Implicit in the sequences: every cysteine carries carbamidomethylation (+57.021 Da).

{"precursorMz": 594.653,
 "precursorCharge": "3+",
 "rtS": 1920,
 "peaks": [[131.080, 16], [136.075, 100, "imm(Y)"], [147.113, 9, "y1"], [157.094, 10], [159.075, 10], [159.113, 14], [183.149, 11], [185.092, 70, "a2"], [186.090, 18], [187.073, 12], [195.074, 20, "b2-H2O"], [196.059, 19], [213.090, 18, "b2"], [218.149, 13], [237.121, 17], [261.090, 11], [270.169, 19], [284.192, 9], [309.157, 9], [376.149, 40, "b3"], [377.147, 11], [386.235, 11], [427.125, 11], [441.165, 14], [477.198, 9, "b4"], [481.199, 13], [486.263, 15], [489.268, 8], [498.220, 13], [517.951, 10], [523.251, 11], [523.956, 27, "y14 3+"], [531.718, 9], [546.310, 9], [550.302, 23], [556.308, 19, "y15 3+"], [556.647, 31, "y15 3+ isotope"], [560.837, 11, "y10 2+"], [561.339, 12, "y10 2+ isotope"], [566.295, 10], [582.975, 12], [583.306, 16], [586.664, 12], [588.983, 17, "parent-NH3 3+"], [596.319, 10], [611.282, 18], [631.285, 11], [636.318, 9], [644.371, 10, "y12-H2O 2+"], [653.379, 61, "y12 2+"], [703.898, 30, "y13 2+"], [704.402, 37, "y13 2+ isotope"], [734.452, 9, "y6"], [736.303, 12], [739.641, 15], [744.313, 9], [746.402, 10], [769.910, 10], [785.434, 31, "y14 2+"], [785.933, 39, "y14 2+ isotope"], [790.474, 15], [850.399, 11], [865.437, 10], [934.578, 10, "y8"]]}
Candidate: DPYTGQSVSLFQALKK (prob. 90%)
Molecular formula: C81H128N20O25
Monoisotopic mass: 1780.9359 Da
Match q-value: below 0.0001
Protein: Plectin (PLEC, Q15149)
Protein positions: 3244-3259
Precursor neutral mass: 1780.937 Da

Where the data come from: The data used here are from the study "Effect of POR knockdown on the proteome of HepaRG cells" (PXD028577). The sample was sourced from Homo sapiens. Sample conditions: strain: HepaRG; material: differentiated HepaRG cells. Enzyme used for proteolysis: trypsin. Source instrument: 6550 iFunnel Q-TOF LC/MS.